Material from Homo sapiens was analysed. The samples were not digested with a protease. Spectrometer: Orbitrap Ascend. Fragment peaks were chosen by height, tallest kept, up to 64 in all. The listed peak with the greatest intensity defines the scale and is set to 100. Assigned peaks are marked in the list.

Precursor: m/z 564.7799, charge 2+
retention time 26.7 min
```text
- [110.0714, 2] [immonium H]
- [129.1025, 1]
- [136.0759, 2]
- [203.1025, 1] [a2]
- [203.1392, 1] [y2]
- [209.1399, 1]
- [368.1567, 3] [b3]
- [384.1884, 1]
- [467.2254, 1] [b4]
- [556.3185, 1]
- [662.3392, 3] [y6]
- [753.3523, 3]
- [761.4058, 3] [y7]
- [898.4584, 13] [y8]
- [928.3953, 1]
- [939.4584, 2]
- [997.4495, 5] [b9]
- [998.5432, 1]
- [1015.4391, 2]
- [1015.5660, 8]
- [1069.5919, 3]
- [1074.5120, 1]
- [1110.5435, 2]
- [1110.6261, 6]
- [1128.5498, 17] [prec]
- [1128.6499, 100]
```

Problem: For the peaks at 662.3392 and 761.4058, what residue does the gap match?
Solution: Observed difference: 99.0666. Matching residue: valine (V). Residue mass: 99.0684.

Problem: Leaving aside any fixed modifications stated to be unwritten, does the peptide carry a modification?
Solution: The answer is no.

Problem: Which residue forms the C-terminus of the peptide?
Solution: Residue: leucine or isoleucine (L/I).

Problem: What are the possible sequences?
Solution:
#1 TEHVSDKEAL, 99%

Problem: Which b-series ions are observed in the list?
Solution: b3, b4 and b9.

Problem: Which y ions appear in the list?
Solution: y2, y6, y7 and y8.